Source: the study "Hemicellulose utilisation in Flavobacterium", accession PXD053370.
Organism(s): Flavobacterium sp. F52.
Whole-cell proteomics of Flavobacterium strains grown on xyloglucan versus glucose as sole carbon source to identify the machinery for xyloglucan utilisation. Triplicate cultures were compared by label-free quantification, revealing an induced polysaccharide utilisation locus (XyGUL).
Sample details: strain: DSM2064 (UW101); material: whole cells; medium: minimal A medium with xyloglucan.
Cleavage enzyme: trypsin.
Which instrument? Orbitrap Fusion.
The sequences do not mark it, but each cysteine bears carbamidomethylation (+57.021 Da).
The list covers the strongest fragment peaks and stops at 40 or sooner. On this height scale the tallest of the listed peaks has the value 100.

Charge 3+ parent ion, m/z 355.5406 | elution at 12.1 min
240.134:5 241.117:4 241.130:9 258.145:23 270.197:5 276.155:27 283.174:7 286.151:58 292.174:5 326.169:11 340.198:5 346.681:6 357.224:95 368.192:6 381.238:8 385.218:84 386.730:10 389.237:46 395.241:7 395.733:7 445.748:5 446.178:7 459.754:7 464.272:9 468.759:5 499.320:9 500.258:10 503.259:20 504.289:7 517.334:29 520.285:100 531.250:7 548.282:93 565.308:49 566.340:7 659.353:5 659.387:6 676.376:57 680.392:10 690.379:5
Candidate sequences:
* REVYKLEK | 99%
Formula: C48H81N13O14
Matched intensity: 75%
Cleavages seen: 6 of 7
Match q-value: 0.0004
Order not fixed by the main ion series: R1-E2
Peak labels:
m/z 258.145: y2-H2O
m/z 276.155: y2
m/z 286.151: b2
m/z 357.224: a3
m/z 368.192: b3-NH3
m/z 385.218: b3
m/z 389.237: y3
m/z 445.748: y7-H2O 2+
m/z 459.754: b7 2+
m/z 499.320: y4-H2O
m/z 517.334: y4
m/z 520.285: a4
m/z 531.250: b4-NH3
m/z 548.282: b4
m/z 659.353: b5-NH3
m/z 676.376: b5
m/z 680.392: y5